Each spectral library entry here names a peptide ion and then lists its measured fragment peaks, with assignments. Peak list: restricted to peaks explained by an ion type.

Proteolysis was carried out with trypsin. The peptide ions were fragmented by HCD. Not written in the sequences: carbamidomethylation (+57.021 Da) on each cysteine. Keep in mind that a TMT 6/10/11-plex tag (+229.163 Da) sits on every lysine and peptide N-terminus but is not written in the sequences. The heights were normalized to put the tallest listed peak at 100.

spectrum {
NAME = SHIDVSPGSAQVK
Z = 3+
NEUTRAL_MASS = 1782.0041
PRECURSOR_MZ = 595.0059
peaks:
• mz = 341.687 | y = 100 | label = b4++
• mz = 682.367 | y = 95 | label = b4+
• mz = 376.273 | y = 75 | label = y1+
• mz = 454.258 | y = 72 | label = b2+
• mz = 475.341 | y = 60 | label = y2+
• mz = 230.169 | y = 44 | label = intact tag
• mz = 603.398 | y = 33 | label = y3+
• mz = 868.466 | y = 28 | label = b6+
• mz = 781.435 | y = 27 | label = b5+
• mz = 818.487 | y = 25 | label = y6+
• mz = 242.112 | y = 22 | label = int. SPG
• mz = 915.539 | y = 21 | label = y7+
• mz = 674.435 | y = 21 | label = y4+
• mz = 155.080 | y = 21 | label = int. PG
• mz = 850.455 | y = 19 | label = b6-H2O+
• mz = 110.070 | y = 19 | label = H immonium
• mz = 586.372 | y = 19 | label = y3-NH3+
• mz = 567.341 | y = 19 | label = b3+
• mz = 224.102 | y = 15 | label = int. SPG-H2O
• mz = 761.467 | y = 15 | label = y5+
• mz = 425.732 | y = 14 | label = b6-H2O++
• mz = 317.200 | y = 13 | label = b1+
• mz = 426.264 | y = 12 | label = a2+
• mz = 434.737 | y = 11 | label = b6++
• mz = 227.633 | y = 10 | label = b2++
• mz = 458.274 | y = 9 | label = y7++
• mz = 539.346 | y = 8 | label = a3+
• mz = 391.221 | y = 8 | label = b5++
• mz = 753.440 | y = 8 | label = a5+
• mz = 840.472 | y = 7 | label = a6+
• mz = 187.106 | y = 7 | label = int. VS
• mz = 313.149 | y = 7 | label = int. PGSA
• mz = 441.207 | y = 6 | label = int. PGSAQ
• mz = 436.248 | y = 5 | label = b2-H2O+
• mz = 801.461 | y = 5 | label = y6-NH3+
• mz = 200.102 | y = 5 | label = int. AQ
• mz = 284.174 | y = 5 | label = b3++
• mz = 157.096 | y = 4 | label = int. SP-CO
• mz = 600.322 | y = 4 | label = y10-NH3++
• mz = 159.075 | y = 4 | label = int. SA
• mz = 284.123 | y = 4 | label = int. DVS-H2O
• mz = 185.091 | y = 4 | label = int. SP
• mz = 585.390 | y = 3 | label = y3-H2O+
• mz = 1002.570 | y = 3 | label = y8+
• mz = 302.133 | y = 3 | label = int. DVS
• mz = 744.440 | y = 3 | label = y5-NH3+
• mz = 289.206 | y = 3 | label = a1+
• mz = 657.409 | y = 3 | label = y4-NH3+
• mz = 664.357 | y = 3 | label = b4-H2O+
• mz = 898.517 | y = 3 | label = y7-NH3+
• mz = 483.263 | y = 3 | label = b7++
• mz = 229.117 | y = 3 | label = int. ID
• mz = 546.285 | y = 3 | label = b9-H2O++
• mz = 512.277 | y = 2 | label = b8++ isotope
• mz = 800.478 | y = 2 | label = y6-H2O+
• mz = 897.528 | y = 2 | label = y7-H2O+
• mz = 511.774 | y = 2 | label = b8++
• mz = 287.133 | y = 2 | label = int. SAQ
• mz = 366.175 | y = 2 | label = int. HID
• mz = 743.456 | y = 2 | label = y5-H2O+
• mz = 540.274 | y = 2 | label = int. PGSAQV
• mz = 449.268 | y = 2 | label = y7-H2O++
• mz = 359.247 | y = 2 | label = y1-NH3+
}
Est. probability: 0.99

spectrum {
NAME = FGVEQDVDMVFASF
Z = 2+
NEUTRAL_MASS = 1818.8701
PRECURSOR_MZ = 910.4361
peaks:
• mz = 1119.543 | y = 100 | label = b8+
• mz = 905.449 | y = 52 | label = b6+
• mz = 662.366 | y = 30 | label = b4+
• mz = 533.325 | y = 29 | label = b3+
• mz = 120.080 | y = 27 | label = F immonium
• mz = 1250.584 | y = 26 | label = b9+
• mz = 790.424 | y = 16 | label = b5+
• mz = 166.085 | y = 11 | label = y1+
• mz = 253.117 | y = 11 | label = y2+
• mz = 434.258 | y = 7 | label = b2+
• mz = 1004.517 | y = 7 | label = b7+
• mz = 230.169 | y = 6 | label = intact tag
• mz = 219.112 | y = 6 | label = int. FA
• mz = 215.101 | y = 6 | label = int. DV
• mz = 191.117 | y = 6 | label = int. FA-CO
• mz = 244.091 | y = 5 | label = int. QD
• mz = 505.331 | y = 5 | label = a3+
• mz = 330.127 | y = 5 | label = int. DVD
• mz = 377.236 | y = 5 | label = b1+
• mz = 1349.650 | y = 4 | label = b10+
• mz = 1222.588 | y = 4 | label = a9+
• mz = 306.143 | y = 4 | label = y3-H2O+
• mz = 219.148 | y = 4 | label = int. VF-CO
• mz = 159.075 | y = 3 | label = int. AS
• mz = 888.424 | y = 3 | label = b6-NH3+
• mz = 247.073 | y = 3 | label = int. DM
• mz = 355.122 | y = 3 | label = int. EQD-H2O
• mz = 187.106 | y = 3 | label = int. DV-CO
• mz = 458.186 | y = 3 | label = int. QDVD
• mz = 634.372 | y = 3 | label = a4+
• mz = 762.429 | y = 3 | label = a5+
• mz = 235.106 | y = 3 | label = y2-H2O+
• mz = 887.440 | y = 3 | label = b6-H2O+
• mz = 1101.532 | y = 2 | label = b8-H2O+
• mz = 247.143 | y = 2 | label = int. VF
• mz = 219.079 | y = 2 | label = int. DM-CO
• mz = 373.133 | y = 2 | label = int. EQD
• mz = 240.097 | y = 2 | label = int. EQ-H2O
• mz = 1102.516 | y = 2 | label = b8-NH3+
• mz = 1321.654 | y = 1 | label = a10+
• mz = 349.242 | y = 1 | label = a1+
• mz = 976.526 | y = 1 | label = a7+
• mz = 258.107 | y = 1 | label = int. EQ
• mz = 346.140 | y = 1 | label = int. VDM
}
Est. probability: 0.99

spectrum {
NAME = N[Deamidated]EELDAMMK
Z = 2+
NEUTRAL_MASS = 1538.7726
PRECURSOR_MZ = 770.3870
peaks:
• mz = 230.169 | y = 100 | label = intact tag
• mz = 831.387 | y = 95 | label = b5+
• mz = 709.388 | y = 57 | label = y4+
• mz = 902.423 | y = 46 | label = b6+
• mz = 603.277 | y = 41 | label = b3+
• mz = 376.273 | y = 40 | label = y1+
• mz = 507.312 | y = 37 | label = y2+
• mz = 345.195 | y = 31 | label = b1+
• mz = 1033.465 | y = 29 | label = b7+
• mz = 638.352 | y = 22 | label = y3+
• mz = 824.413 | y = 21 | label = y5+
• mz = 474.235 | y = 20 | label = b2+
• mz = 937.499 | y = 16 | label = y6+
• mz = 575.283 | y = 16 | label = a3+
• mz = 716.360 | y = 16 | label = b4+
• mz = 446.242 | y = 14 | label = a2+
• mz = 1164.509 | y = 11 | label = b8+
• mz = 1005.472 | y = 9 | label = a7+
• mz = 1066.538 | y = 9 | label = y7+
• mz = 1195.583 | y = 9 | label = y8+
• mz = 688.366 | y = 6 | label = a4+
• mz = 813.380 | y = 5 | label = b5-H2O+
• mz = 761.382 | y = 5 | label = precursor-H2O++
• mz = 807.390 | y = 4 | label = y5-NH3+
• mz = 874.429 | y = 3 | label = a6+
• mz = 1015.452 | y = 3 | label = b7-H2O+
• mz = 691.379 | y = 3 | label = y4-H2O+
• mz = 300.152 | y = 3 | label = int. LDA
• mz = 229.118 | y = 2 | label = int. LD
• mz = 698.351 | y = 2 | label = b4-H2O+
• mz = 884.414 | y = 2 | label = b6-H2O+
}
Est. probability: 0.99

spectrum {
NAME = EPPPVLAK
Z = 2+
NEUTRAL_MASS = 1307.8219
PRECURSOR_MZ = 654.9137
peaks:
• mz = 230.169 | y = 100 | label = intact tag
• mz = 359.211 | y = 56 | label = b1+
• mz = 756.512 | y = 55 | label = y5+
• mz = 427.286 | y = 54 | label = y6++
• mz = 950.616 | y = 53 | label = y7+
• mz = 853.564 | y = 52 | label = y6+
• mz = 331.216 | y = 44 | label = a1+
• mz = 560.393 | y = 39 | label = y3+
• mz = 376.273 | y = 28 | label = y1+
• mz = 447.310 | y = 27 | label = y2+
• mz = 456.263 | y = 19 | label = b2+
• mz = 659.461 | y = 13 | label = y4+
• mz = 169.132 | y = 12 | label = int. PV-CO
• mz = 475.813 | y = 12 | label = y7++
• mz = 378.760 | y = 11 | label = y5++
• mz = 391.232 | y = 10 | label = int. PPPV
• mz = 195.112 | y = 10 | label = int. PP
• mz = 197.127 | y = 9 | label = int. PV
• mz = 504.315 | y = 8 | label = int. PPPVL
• mz = 407.263 | y = 7 | label = int. PPVL
• mz = 294.179 | y = 7 | label = int. PPV
• mz = 167.117 | y = 6 | label = int. PP-CO
• mz = 575.351 | y = 5 | label = int. PPPVLA
• mz = 478.299 | y = 5 | label = int. PPVLA
• mz = 749.433 | y = 3 | label = b5+
• mz = 310.211 | y = 3 | label = int. PVL
• mz = 862.514 | y = 2 | label = b6+
• mz = 553.315 | y = 1 | label = b3+
• mz = 381.247 | y = 1 | label = int. PVLA
• mz = 525.320 | y = 1 | label = a3+
}
Est. probability: 0.99

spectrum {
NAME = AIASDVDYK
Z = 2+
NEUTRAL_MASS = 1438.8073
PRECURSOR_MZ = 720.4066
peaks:
• mz = 230.169 | y = 100 | label = intact tag
• mz = 301.205 | y = 49 | label = b1+
• mz = 539.335 | y = 46 | label = y2+
• mz = 687.382 | y = 39 | label = b5+
• mz = 414.289 | y = 26 | label = b2+
• mz = 901.475 | y = 26 | label = b7+
• mz = 273.211 | y = 25 | label = a1+
• mz = 376.273 | y = 24 | label = y1+
• mz = 386.294 | y = 14 | label = a2+
• mz = 485.326 | y = 13 | label = b3+
• mz = 1026.523 | y = 11 | label = y7+
• mz = 753.428 | y = 11 | label = y4+
• mz = 654.361 | y = 10 | label = y3+
• mz = 955.486 | y = 8 | label = y6+
• mz = 572.356 | y = 6 | label = b4+
• mz = 1139.607 | y = 5 | label = y8+
• mz = 868.453 | y = 5 | label = y5+
• mz = 786.448 | y = 4 | label = b6+
• mz = 136.075 | y = 4 | label = Y immonium
• mz = 457.330 | y = 3 | label = a3+
• mz = 544.361 | y = 2 | label = a4+
• mz = 417.157 | y = 2 | label = int. SDVD
• mz = 274.102 | y = 2 | label = int. ASD
• mz = 185.127 | y = 2 | label = int. IA
• mz = 157.132 | y = 1 | label = int. IA-CO
• mz = 758.453 | y = 1 | label = a6+
• mz = 387.185 | y = 1 | label = int. IASD
• mz = 203.065 | y = 1 | label = int. SD
• mz = 711.395 | y = 1 | label = precursor-H2O++
• mz = 373.169 | y = 1 | label = int. ASDV
}
Est. probability: 0.99